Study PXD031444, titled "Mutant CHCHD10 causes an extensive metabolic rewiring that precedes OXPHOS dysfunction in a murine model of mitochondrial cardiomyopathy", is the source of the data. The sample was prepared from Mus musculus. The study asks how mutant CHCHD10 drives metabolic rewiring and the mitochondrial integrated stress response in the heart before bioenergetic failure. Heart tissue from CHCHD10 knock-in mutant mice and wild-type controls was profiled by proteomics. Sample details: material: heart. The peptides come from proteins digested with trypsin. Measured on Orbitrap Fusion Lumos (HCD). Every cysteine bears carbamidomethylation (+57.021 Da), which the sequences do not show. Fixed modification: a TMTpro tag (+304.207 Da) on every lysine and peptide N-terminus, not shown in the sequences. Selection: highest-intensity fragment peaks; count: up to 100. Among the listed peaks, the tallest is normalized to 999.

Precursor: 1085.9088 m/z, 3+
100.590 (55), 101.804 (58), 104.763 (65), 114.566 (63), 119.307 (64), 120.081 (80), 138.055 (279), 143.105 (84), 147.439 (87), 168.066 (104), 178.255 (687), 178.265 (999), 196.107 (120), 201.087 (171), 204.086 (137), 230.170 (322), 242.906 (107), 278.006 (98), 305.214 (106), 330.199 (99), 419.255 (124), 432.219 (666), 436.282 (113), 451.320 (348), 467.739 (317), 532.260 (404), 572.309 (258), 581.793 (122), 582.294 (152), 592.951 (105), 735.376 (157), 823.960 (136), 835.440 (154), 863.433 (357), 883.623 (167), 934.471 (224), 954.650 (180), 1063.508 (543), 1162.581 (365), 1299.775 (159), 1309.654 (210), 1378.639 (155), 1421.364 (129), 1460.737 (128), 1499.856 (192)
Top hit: NH[+15.9949]YQAEVFSVNFAESEEAKK
Confidence in the match: 0.90
PTMs: oxidation on H2; Molecular formula: C127[13C]21H226N30[15N]6O45; Theoretical neutral mass: 3254.7029 Da; Precursor mass error: +0.5 ppm; Cleavages seen: 14 of 19; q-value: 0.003; Precursor neutral mass: 3254.705 Da; Stretches of unproven order: S9-N11, A13-E14, S15-E17
Peak identities: Imm-F at 120.081, internal AE at 201.087, tag ion at 305.214, b1 at 419.255, b4^2 at 432.219, y1 at 451.320, b5^2 at 467.739, b6^2 at 532.260, b2 at 572.309, b7^2 at 581.793, b7^2 iso1 at 582.294, b3 at 735.376, y9^2 at 823.960, a4 at 835.440, b4 at 863.433, y2 at 883.623, b5 at 934.471, y3 at 954.650, b6 at 1063.508, b7 at 1162.581, y6 at 1299.775, b8 at 1309.654, y8 at 1499.856